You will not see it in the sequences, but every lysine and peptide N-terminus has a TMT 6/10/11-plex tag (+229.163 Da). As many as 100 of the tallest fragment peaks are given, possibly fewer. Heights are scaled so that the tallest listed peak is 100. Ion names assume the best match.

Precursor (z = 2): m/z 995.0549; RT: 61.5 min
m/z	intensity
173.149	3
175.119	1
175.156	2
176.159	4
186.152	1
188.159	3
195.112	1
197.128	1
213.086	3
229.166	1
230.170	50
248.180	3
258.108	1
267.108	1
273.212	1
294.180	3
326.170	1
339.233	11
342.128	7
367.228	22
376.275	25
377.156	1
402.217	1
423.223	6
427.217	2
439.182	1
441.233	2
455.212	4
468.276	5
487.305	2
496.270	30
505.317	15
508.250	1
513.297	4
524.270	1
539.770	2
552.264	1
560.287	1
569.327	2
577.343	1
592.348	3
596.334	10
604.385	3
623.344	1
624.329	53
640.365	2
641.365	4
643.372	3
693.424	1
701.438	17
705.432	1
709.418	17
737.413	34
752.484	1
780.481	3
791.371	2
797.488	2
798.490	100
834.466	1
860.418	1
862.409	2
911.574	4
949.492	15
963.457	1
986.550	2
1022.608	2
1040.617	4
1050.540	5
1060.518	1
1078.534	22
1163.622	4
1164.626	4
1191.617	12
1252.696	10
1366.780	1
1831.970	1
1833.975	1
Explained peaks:
376.28	y1 +K
505.32	y2 +E
604.39	y3 +V
701.44	y4 +P
798.49	y5 +P
911.57	y6 +I
1040.62	y7 +E
1252.70	y9 +PD
367.23	b1 +H
496.27	b2 +E
624.33	b3 +Q
737.41	b4 +L
834.47	b5 +P
949.49	b6 +D
1078.53	b7 +E
539.77	b7++
1191.62	b8 +I
487.31	y2-H2O
780.48	y5-H2O
1022.61	y7-H2O
1060.52	b7-H2O
339.23	a1
468.28	a2
596.33	a3
709.42	a4
1050.54	a7
1163.62	a8
986.55	parent-NH3++
195.11	int. PP
197.13	int. PV
213.09	int. PD
258.11	int. EQ
294.18	int. PPV
326.17	int. LPD
342.13	int. PDE
423.22	int. PPVE
455.21	int. LPDE
552.26	int. PDEIP
230.17	cleaved tag
1164.63	a8 13C
First choice: HEQLPDEIPPVEK
Probability correct: 99%
Elemental formula: C84[13C]8H147N19[15N]2O27; Intensity explained: 89%; Organism: Drosophila melanogaster; Precursor neutral mass: 1988.095 Da

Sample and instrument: Organism(s): Drosophila melanogaster. Recorded for this sample: run type: fraction series; strain: w1118; material: thorax (skeletal muscle), male; mixed conditions: age 1 week and 8 weeks; fraction: 1. Cleavage enzyme: trypsin. Instrument = Orbitrap Fusion; fragmentation = HCD.